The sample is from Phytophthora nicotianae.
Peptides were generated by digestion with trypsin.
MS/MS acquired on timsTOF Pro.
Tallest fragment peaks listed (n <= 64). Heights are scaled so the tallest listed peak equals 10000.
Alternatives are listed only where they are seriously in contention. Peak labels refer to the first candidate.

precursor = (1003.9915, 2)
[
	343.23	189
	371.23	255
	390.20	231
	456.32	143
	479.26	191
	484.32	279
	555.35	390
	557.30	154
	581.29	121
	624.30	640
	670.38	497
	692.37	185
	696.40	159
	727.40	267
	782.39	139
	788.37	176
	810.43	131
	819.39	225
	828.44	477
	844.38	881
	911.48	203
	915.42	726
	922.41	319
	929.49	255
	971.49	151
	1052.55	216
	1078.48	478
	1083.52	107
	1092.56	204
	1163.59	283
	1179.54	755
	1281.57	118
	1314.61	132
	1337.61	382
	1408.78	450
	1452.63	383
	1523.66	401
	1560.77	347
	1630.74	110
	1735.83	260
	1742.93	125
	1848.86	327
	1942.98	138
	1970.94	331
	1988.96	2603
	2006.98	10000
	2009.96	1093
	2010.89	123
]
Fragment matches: 390.20 is y4 | 624.30 is y6 +SF | 844.38 is y8 +GY | 915.42 is y9 +A | 1078.48 is y10 +Y | 1179.54 is y11 +T | 1337.61 is y13 +GT | 1452.63 is y14 +D | 1523.66 is y15 +A | 1735.83 is y17 +VL | 371.23 is b4 | 484.32 is b5 +L | 555.35 is b6 +A | 670.38 is b7 +D | 727.40 is b8 +G | 828.44 is b9 +T | 929.49 is b10 +T | 1092.56 is b11 +Y | 1163.59 is b12 +A | 810.43 is b9-H2O | 911.48 is b10-H2O | 456.32 is a5 | 2006.98 is p
Top candidate: GTLVLADGTTYAGYSFGADK
Posterior probability: 99%
Calculated mass: 2005.9633 Da
Precursor mass error: +2.6 ppm